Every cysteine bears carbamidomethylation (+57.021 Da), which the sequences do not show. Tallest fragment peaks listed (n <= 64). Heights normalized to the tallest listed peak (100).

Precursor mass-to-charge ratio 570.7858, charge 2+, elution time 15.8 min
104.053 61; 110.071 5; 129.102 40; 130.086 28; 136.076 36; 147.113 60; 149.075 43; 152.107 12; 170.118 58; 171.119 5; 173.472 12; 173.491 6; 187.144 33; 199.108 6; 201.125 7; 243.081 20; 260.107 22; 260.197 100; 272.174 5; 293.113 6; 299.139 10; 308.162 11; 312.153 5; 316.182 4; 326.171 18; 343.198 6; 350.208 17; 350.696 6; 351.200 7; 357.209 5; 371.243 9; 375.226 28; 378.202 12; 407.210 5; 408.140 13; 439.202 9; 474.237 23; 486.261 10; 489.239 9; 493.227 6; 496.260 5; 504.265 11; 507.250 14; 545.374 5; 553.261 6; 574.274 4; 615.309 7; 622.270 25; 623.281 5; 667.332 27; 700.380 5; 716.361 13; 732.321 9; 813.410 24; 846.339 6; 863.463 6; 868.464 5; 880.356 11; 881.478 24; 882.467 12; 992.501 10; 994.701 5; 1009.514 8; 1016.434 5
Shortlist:
* MQK[+86.0368]YEDIK	probable
Theoretical neutral mass: 1139.5533 Da
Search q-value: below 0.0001
Precursor neutral mass: 1139.557 Da
Stretches of unproven order: none
Annotation: 260.197 y2+, 104.053 Imm-M, 147.113 y1+, 129.102 y1-H2O+, 136.076 Imm-Y, 375.226 y3+, 130.086 y1-NH3+, 667.332 y5+, 622.270 internal K[+86.0368]YED, 881.478 y6+, 474.237 b3+, 260.107 b2+, 243.081 b2-NH3+, 350.208 internal K[+86.0368]Y-CO, 408.140 internal YED, 378.202 internal K[+86.0368]Y, 504.265 y4+, 992.501 y7-NH3+, 486.261 y4-H2O+, 1009.514 y7+, 293.113 internal YE, 343.198 internal QK[+86.0368], 863.463 y6-H2O+, 357.209 y3-H2O+, 496.260 y7-H2O++

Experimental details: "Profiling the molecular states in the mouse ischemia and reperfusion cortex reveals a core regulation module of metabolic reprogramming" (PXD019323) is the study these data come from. Source organism: Mus musculus. Peptides were generated by digestion with trypsin. Run on Q Exactive Plus, fragmented with HCD.